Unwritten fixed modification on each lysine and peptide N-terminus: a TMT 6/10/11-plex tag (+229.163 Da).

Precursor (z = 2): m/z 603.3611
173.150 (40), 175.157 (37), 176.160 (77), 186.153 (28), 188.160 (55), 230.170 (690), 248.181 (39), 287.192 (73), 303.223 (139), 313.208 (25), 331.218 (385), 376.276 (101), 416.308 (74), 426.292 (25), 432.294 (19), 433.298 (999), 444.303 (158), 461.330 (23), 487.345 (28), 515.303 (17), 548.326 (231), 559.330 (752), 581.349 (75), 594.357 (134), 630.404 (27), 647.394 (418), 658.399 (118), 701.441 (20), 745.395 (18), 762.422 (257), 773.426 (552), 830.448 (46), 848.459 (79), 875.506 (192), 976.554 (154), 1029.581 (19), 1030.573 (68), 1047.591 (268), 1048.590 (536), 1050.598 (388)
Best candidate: TIDVDGK [high]
PTMs: only the fixed ones
Calculated mass: 1204.7069 Da
Explained intensity: 72%
Bond coverage: 6 of 6
Stretches of unproven order: none
Ion assignments: 230.170: intact tag, 303.223: a1, 331.218: b1, 376.276: y1, 416.308: a2, 426.292: b2-H2O, 433.298: y2, 444.303: b2, 548.326: y3, 559.330: b3, 594.357: precursor-H2O++, 630.404: a4, 647.394: y4, 658.399: b4, 745.395: y5-NH3, 762.422: y5, 773.426: b5, 830.448: b6, 875.506: y6

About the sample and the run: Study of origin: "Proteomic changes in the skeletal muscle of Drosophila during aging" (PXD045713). Sample organism: Drosophila melanogaster. Sample conditions: run type: fraction series; strain: w1118; material: thorax (skeletal muscle), male; mixed conditions: age 1 week and 8 weeks; fraction: 12. Proteins were digested with trypsin. Acquired on Orbitrap Fusion with HCD.